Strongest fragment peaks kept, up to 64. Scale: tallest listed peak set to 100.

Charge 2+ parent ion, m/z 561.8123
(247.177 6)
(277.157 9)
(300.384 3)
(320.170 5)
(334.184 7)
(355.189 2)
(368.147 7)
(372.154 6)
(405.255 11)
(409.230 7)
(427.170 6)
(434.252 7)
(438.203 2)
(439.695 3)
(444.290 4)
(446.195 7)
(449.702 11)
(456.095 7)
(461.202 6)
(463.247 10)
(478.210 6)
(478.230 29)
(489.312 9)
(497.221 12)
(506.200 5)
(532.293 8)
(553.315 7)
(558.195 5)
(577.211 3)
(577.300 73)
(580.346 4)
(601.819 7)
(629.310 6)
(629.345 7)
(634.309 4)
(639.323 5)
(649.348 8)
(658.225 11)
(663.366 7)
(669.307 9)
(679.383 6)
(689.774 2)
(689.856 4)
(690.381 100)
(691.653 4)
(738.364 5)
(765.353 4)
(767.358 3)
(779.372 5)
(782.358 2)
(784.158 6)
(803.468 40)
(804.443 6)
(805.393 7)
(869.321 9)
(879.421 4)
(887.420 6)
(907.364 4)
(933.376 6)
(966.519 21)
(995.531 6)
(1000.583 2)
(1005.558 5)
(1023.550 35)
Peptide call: VGYIIVSTDR
Probability: 0.99
Could also be: -
Modified residues: none
Theoretical neutral mass: 1121.6081 Da
Mass error: +1.8 ppm
Backbone bonds with an ion: 6 of 9
Neutral mass: 1121.610 Da
Order not shown by the fragments: S7-R10
Fragment ions: internal-YI = 277.157, y4-NH3 = 461.202, y4 = 478.230, internal-YIIV = 489.312, y5 = 577.300, y6 = 690.381, y7 = 803.468, y8 = 966.519, y9-H2O = 1005.558, y9 = 1023.550

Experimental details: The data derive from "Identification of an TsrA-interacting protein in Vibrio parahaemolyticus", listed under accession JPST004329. Enzymatic digestion was performed using trypsin.